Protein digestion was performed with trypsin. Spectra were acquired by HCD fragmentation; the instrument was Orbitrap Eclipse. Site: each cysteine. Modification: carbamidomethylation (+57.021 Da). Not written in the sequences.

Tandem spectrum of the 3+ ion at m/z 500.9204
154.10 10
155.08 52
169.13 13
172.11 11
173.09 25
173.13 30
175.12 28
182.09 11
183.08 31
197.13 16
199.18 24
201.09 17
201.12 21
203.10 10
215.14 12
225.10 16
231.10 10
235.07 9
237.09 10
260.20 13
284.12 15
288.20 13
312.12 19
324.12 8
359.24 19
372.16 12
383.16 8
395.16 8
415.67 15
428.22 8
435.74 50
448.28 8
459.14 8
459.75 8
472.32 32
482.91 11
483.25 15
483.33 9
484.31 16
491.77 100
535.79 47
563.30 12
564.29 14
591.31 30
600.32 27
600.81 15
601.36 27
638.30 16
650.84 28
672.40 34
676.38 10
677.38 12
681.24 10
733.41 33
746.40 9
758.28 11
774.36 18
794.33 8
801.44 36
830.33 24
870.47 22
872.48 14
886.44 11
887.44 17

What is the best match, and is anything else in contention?
EATESLHGDISTLK
Confidence in the match: 99%

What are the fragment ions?
260.20: y2; 448.28: y4; 676.38: y6; 733.41: y7; 870.47: y8; 435.74: y8^2; 535.79: y10^2; 600.32: y11^2; 650.84: y12^2; 201.09: b2; 591.31: y11-H2O^2; 183.08: b2-H2O; 284.12: b3-H2O; 173.09: a2
Probable co-eluting peptide: QAEAELALR (2+), giving 175.12: y1; 288.20: y2; 359.24: y3; 472.32: y4; 601.36: y5; 672.40: y6; 801.44: y7; 872.48: y8